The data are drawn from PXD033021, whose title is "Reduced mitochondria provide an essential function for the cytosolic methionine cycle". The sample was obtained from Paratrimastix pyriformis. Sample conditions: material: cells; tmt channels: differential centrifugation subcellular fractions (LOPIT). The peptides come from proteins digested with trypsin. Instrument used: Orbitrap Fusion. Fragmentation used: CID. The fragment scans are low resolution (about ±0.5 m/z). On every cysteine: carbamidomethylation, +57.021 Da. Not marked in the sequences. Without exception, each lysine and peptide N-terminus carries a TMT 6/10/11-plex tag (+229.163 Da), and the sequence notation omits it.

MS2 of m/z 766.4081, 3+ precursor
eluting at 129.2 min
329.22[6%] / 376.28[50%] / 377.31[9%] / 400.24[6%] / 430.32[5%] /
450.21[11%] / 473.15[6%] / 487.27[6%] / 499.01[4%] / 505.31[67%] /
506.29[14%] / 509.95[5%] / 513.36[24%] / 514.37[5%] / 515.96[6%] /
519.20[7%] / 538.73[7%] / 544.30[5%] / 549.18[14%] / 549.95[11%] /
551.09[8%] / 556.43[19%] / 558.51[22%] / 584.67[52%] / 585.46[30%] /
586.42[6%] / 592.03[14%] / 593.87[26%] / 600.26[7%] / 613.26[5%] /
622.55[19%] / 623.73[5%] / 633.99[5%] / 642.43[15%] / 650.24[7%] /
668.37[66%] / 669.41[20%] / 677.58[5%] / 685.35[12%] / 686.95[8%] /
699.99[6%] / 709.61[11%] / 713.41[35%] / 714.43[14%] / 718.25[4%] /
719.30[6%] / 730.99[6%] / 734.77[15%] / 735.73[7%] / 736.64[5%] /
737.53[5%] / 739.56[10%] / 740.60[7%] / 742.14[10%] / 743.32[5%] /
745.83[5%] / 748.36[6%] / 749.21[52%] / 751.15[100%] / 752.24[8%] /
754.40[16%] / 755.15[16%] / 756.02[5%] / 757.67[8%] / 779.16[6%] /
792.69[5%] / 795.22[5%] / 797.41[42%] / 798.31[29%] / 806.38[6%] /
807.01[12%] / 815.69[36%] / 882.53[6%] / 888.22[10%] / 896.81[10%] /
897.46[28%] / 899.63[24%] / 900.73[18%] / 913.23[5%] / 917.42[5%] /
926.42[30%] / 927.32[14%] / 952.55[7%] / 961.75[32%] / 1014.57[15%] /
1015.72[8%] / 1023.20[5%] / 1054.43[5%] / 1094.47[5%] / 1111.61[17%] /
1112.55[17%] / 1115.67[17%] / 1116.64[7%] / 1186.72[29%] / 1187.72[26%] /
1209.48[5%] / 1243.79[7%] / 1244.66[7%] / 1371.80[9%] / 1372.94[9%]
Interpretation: VAISLWDTAGQEEYEK
Chance of being right: 0.99
Competing matches: none found
Chemical formula: C98[13C]8H163N21[15N]2O33
Monoisotopic mass: 2296.1993 Da
Precursor error: +1.4 ppm
Share of listed intensity explained: 60%
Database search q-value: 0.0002
Protein match: Rho-related protein racB (PAPYR_7074, A0ABQ8UFD9)
Species: Paratrimastix pyriformis
Measured neutral mass: 2296.202 Da
Order taken from the database: S4-L5
Explained peaks:
376.28 y1+
505.31 y2+
668.37 y3+
797.41 y4+
926.42 y5+
1054.43 y6+
1111.61 y7+
556.43 y7++
592.03 y8++
642.43 y9++
699.99 y10++
329.22 b1+
400.24 b2+
513.36 b3+
713.41 b5+
899.63 b6+
1014.57 b7+
1115.67 b8+
558.51 b8++
1186.72 b9+
593.87 b9++
1243.79 b10+
622.55 b10++
1371.80 b11+
751.15 b12++
815.69 b13++
896.81 b14++
961.75 b15++
487.27 y2-H2O+
1094.47 y7-NH3+
806.38 b13-H2O++
377.31 y1+ isotope
506.29 y2+ isotope
514.37 b3+ isotope
669.41 y3+ isotope
714.43 b5+ isotope
927.32 y5+ isotope
1015.72 b7+ isotope
1116.64 b8+ isotope
1187.72 b9+ isotope
1372.94 b11+ isotope